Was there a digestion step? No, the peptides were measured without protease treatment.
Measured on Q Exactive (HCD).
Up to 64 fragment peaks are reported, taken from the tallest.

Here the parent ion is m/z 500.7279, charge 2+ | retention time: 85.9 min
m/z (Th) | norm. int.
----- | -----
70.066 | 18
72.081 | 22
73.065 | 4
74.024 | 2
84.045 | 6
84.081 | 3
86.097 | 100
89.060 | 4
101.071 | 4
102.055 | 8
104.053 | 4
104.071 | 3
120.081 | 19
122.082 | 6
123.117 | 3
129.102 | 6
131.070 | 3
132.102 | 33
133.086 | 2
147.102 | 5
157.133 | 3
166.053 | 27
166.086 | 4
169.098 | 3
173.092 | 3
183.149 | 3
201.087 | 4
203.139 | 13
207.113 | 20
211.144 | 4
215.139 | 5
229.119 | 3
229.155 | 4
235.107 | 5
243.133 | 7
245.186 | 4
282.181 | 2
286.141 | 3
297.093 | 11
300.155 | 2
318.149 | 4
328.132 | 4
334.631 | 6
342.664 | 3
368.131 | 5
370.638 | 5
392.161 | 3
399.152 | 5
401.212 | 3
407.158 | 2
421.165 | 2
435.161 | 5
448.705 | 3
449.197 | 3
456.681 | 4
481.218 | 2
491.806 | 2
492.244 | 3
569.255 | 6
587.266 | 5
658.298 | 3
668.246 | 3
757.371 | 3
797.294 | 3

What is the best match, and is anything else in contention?
1. SFDGIIAMM(ox) (95%)

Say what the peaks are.
86.10 [imm(L/I)], 102.06 [y1-CH4SO+], 104.05 [imm(M)], 120.08 [imm(F)], 166.05 [y1+], 207.11 [a2+], 235.11 [b2+], 286.14 [internal DGI], 297.09 [y2+], 368.13 [y3+], 407.16 [b4+], 481.22 [y4+]

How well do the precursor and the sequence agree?
The expected m/z is 500.7275, making the error +0.7 ppm.

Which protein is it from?
Transcription elongation factor SPT4 (SUPT4H1, P63272), residues 56 to 64.